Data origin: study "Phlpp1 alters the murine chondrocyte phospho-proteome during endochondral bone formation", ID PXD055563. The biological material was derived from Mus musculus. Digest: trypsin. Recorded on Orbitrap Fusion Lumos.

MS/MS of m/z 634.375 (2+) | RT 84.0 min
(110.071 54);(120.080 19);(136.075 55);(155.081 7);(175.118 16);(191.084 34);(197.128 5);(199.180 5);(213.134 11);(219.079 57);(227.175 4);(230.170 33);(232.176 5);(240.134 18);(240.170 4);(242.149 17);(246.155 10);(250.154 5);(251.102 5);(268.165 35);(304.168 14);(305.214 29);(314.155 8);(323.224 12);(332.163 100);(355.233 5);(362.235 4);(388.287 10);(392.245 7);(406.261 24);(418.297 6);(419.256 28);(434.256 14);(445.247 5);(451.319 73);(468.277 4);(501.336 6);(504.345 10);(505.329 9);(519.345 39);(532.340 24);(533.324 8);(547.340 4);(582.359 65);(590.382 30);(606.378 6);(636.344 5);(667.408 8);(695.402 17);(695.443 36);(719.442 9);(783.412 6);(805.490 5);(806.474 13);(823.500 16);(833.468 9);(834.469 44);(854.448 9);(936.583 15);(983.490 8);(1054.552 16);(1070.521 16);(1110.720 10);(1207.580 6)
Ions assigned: 451.319 = y1, 582.359 = y2, 695.443 = y3, 823.500 = y4, 936.583 = y5, 219.079 = b2, 332.163 = b3, 445.247 = b4, 805.490 = y4-H2O, 806.474 = y4-NH3, 155.081 = b2-CH4SO, 268.165 = b3-CH4SO, 314.155 = b3-H2O, 191.084 = a2, 304.168 = a3, 355.233 = ILQ internal, 305.214 = cleaved tag
Sequence: M(+15.99)AILQIMK(+304.21)
Assignment confidence: 99%
Next best: nothing close
Modifications: oxidation on M1 and a TMTpro tag on K8 | Elemental formula: C50[13C]7H103N11[15N]2O14S2 | Calculated mass: 1266.7364 Da | Intensity explained: 43% | Taxon: Mus musculus | Residues whose order the peaks leave open: M1-A2